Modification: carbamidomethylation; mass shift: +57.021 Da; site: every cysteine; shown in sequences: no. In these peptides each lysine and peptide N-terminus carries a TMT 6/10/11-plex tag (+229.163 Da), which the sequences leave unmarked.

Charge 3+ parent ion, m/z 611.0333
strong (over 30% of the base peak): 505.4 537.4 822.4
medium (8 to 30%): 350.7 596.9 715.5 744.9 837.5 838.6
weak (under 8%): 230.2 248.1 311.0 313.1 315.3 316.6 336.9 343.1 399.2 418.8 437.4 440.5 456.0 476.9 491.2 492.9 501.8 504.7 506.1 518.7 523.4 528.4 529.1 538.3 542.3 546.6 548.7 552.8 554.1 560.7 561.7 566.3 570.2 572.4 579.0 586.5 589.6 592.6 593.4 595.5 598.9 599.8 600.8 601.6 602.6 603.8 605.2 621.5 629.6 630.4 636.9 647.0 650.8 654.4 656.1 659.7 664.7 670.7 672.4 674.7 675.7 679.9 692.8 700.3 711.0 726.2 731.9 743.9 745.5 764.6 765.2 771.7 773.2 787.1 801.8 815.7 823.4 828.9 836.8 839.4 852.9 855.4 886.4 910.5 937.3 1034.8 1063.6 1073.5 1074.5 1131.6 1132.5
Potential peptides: {"LKPPDYSVAVQR": "99%"}
Elemental formula: C78[13C]8H141N19[15N]2O22; Calculated mass: 1830.0769 Da; Mass error: +0.6 ppm; Backbone bonds with an ion: 7 of 11; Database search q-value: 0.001; Cleavage: one end was not made by the enzyme
Interpreted peaks:
mz,ion
505.4,b5^2+
822.4,y7
715.5,b9^2+
350.7,b2^2+
744.9,y11^2+
828.9,b11^2+
679.9,b8^2+
823.4,y7 iso1
700.3,b2
1131.6,y10
630.4,b7^2+
566.3,y10^2+
572.4,y5
343.1,b1
1132.5,y10 iso1

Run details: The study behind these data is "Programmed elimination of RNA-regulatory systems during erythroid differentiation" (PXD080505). The study's record names Homo sapiens and Mus musculus. The sample: material: sorted blood reticulocytes; method: TMT multiplexed, SPS-MS3 with FAIMS; fraction: BPRP fraction 04. Proteins were cut into peptides with trypsin. How were the ions fragmented? By CID. Fragment tolerance: 0.5 m/z.